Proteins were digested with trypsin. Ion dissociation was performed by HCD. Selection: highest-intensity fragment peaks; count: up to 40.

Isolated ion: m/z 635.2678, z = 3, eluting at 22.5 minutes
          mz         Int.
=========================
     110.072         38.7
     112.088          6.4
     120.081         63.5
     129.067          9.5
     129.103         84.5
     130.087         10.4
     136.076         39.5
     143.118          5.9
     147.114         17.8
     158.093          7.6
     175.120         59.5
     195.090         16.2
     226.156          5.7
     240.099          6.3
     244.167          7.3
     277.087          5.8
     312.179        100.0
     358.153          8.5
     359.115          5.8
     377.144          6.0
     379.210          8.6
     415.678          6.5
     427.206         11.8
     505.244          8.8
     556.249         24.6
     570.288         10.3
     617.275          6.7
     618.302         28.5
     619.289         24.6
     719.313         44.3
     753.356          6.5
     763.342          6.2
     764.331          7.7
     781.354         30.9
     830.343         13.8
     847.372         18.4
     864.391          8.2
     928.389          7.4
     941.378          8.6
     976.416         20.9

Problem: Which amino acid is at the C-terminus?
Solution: Arginine, R.

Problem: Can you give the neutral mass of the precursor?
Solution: Evaluating 3 × (m/z − 1.00728) gives 1902.782 Da.

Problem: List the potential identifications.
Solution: {"KFNDEFM[Oxidation]EQYEDHR": "99%"}

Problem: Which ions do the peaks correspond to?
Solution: 110.07 -> immonium H; 112.09 -> immonium R-NH3; 120.08 -> immonium F; 136.08 -> immonium Y; 158.09 -> y1-NH3; 175.12 -> y1; 277.09 -> M[Oxidation]E internal; 312.18 -> y2; 377.14 -> FND internal; 415.68 -> y6-NH3++; 427.21 -> y3; 505.24 -> b4; 556.25 -> y4; 719.31 -> y5; 753.36 -> a6; 763.34 -> b6-H2O; 764.33 -> b6-NH3; 781.35 -> b6; 830.34 -> y6-NH3; 847.37 -> y6; 864.39 -> b7-CH4SO; 928.39 -> b7; 976.42 -> y7

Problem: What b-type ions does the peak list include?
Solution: b4, b6 and b7.

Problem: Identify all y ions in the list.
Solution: y1, y2, y3, y4, y5, y6 and y7.

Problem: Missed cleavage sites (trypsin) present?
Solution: Yes: after K1 (1 in all).

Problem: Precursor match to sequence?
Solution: Calculated m/z 635.2687 implies an error of -1.4 ppm.